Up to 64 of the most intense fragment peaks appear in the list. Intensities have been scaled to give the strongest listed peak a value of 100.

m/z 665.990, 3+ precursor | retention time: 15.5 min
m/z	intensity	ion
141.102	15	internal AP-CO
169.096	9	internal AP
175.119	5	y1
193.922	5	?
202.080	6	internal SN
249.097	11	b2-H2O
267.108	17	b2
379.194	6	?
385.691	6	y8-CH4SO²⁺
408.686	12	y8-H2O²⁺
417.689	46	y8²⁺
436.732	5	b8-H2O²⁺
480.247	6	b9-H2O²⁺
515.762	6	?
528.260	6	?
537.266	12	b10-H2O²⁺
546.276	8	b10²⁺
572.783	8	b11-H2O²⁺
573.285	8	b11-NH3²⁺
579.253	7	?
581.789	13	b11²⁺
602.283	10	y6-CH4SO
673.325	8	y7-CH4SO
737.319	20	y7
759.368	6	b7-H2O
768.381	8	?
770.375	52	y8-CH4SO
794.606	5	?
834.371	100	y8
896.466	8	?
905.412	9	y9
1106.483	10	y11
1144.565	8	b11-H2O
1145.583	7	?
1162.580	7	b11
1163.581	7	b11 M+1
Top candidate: EHKPGEVLSNAPAGSEM[Oxidation]AR
Certainty: 90%
Next best: n/a
Modifications: oxidation on M17; Chemical formula: C82H134N26O30S; Calculated mass: 1994.9480 Da; Share of listed intensity explained: 88%; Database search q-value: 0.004; Measured neutral mass: 1994.948 Da; Stretches of unproven order: E1-H2, K3-L8, S9-N10, A13-A18

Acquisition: Proteolysis was carried out with trypsin. Instrument: Orbitrap Exploris 480, HCD.